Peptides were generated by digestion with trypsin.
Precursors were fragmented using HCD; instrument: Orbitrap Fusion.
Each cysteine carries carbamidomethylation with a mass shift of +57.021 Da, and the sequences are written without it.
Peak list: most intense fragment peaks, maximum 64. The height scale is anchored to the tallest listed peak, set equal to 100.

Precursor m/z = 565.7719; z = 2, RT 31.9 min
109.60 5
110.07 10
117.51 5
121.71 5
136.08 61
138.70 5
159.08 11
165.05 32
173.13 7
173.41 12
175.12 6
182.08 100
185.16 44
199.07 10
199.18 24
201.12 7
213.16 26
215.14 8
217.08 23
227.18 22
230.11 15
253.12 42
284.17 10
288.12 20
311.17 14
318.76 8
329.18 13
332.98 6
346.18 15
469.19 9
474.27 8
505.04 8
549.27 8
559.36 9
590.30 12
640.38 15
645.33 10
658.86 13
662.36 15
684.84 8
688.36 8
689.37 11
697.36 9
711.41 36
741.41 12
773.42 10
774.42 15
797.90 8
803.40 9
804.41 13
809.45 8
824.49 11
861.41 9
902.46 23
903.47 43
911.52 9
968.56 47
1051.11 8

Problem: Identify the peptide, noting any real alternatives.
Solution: LTNLGYSEAY, 0.99

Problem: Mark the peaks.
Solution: y1 at 182.08 | y2 at 253.12 | y4 at 469.19 | b2 at 215.14 | b3 at 329.18 | b6 at 662.36 | b3-H2O at 311.17 | b6-NH3 at 645.33 | b8-NH3 at 861.41 | internal SEA at 288.12 | Y immonium at 136.08

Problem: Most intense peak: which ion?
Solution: The peak at m/z 182.08 belongs to y1, i.e. the last residue (Y), charge 1+.

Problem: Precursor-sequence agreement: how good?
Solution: The theoretical value, m/z 565.7719, yields a relative error of +0.1 ppm.

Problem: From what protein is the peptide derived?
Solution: NAD-specific glutamate dehydrogenase (gdhB, A0A0D8FYP6), residues 658 to 667.